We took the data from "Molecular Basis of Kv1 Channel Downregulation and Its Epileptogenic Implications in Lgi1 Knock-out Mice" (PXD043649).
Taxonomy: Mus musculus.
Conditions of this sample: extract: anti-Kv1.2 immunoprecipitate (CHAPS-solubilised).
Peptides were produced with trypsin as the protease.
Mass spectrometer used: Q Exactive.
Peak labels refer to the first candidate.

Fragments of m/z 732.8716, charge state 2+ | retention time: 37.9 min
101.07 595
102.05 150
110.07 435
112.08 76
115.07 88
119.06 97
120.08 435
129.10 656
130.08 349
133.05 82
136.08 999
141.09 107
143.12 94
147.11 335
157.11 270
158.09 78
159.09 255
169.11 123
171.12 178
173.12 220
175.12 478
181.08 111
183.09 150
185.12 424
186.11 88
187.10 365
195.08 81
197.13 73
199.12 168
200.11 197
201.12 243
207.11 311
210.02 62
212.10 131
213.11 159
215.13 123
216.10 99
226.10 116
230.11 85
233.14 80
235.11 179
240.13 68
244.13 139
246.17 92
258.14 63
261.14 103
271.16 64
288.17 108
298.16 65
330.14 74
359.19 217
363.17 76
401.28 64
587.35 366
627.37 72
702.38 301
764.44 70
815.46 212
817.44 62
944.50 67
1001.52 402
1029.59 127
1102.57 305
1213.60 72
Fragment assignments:
m/z 102.05: Imm-E
m/z 136.08: Imm-Y
m/z 157.11: y1-H2O+
m/z 158.09: y1-NH3+
m/z 175.12: y1+
m/z 207.11: a2+
m/z 363.17: b3+
m/z 401.28: y3+
m/z 587.35: y5+
m/z 702.38: y6+
m/z 815.46: y7+
m/z 944.50: y8+
m/z 1001.52: y9+
m/z 1102.57: y10+
m/z 1213.60: y11-NH3+
ID: YAQTGEIDGELLR
ID confidence: 0.99
Modified residues: none
Elemental formula: C63H101N17O23
Calculated mass: 1463.7256 Da
Precursor mass error: +2.1 ppm
From protein: Microtubule cross-linking factor 3 (Mtcl3, Q6NZL0)
Species: Mus musculus
Residues the ladder does not order: Y1-Q3, G9-E10